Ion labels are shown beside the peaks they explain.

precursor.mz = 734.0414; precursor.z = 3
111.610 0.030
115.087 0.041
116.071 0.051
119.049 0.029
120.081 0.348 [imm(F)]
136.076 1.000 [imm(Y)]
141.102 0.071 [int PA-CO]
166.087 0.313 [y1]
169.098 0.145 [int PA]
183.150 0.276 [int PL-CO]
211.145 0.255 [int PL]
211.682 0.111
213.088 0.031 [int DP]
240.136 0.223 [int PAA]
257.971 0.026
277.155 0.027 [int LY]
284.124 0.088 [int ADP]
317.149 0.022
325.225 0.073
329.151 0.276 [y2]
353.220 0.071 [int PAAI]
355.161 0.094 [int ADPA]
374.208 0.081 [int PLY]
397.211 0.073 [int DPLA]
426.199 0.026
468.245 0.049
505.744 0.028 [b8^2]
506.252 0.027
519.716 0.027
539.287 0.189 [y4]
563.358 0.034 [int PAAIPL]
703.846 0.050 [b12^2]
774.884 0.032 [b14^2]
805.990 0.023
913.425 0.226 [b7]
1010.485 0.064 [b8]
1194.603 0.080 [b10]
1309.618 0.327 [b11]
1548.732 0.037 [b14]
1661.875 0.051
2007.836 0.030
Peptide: IVWHFDDPLADPAAIPLYF
Confidence: 0.99
Mods: none
Chemical formula: C109H150N22O27
Monoisotopic mass: 2199.1041 Da
Error: -0.8 ppm
Backbone bonds with an ion: 9 of 18
Source protein: Asparagine synthetase [glutamine-hydrolyzing] 1 (asnB, P54420)
Protein positions: 329-347
Protein's organism: Bacillus subtilis
Precursor neutral mass: 2199.102 Da
Peptide ends: one end was not made by the enzyme

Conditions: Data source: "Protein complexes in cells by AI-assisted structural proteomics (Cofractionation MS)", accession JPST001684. Species: Bacillus subtilis subsp. subtilis str. 168. Conditions of this sample: strain: 168. Digested with trypsin. Instrument of acquisition: Q Exactive.